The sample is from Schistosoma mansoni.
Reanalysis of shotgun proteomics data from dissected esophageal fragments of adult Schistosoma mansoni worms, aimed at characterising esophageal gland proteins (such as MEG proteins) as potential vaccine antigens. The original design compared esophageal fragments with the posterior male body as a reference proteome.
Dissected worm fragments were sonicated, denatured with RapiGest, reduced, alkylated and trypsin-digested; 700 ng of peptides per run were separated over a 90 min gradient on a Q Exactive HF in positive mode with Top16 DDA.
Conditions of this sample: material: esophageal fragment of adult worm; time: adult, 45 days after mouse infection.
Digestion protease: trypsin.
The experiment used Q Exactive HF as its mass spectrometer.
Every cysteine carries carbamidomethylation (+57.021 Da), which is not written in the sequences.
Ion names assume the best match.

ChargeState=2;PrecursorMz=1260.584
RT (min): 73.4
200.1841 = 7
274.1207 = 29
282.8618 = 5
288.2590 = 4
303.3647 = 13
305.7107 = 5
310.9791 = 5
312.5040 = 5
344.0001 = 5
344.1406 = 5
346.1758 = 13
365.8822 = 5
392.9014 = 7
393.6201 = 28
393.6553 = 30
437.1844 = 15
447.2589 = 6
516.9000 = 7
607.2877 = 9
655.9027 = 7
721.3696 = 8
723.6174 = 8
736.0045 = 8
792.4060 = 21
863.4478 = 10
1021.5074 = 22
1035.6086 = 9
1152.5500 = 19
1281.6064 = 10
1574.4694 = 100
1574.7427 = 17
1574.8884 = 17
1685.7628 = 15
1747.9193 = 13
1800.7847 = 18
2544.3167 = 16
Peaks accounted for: 721.3696: y7; 792.4060: y8; 863.4478: y9; 1021.5074: y11; 1152.5500: y12; 1685.7628: y16; 1800.7847: y17; 274.1207: b2; 437.1844: b3; 607.2877: b5; 447.2589: int(YVAL)
Interpretation: LCYVALDFEQEMGTAASSSALEK
Conf.: 99%
Modifications: only the fixed ones; Theoretical neutral mass: 2519.1560 Da; Share of listed intensity explained: 33%; Precursor neutral mass: 2519.153 Da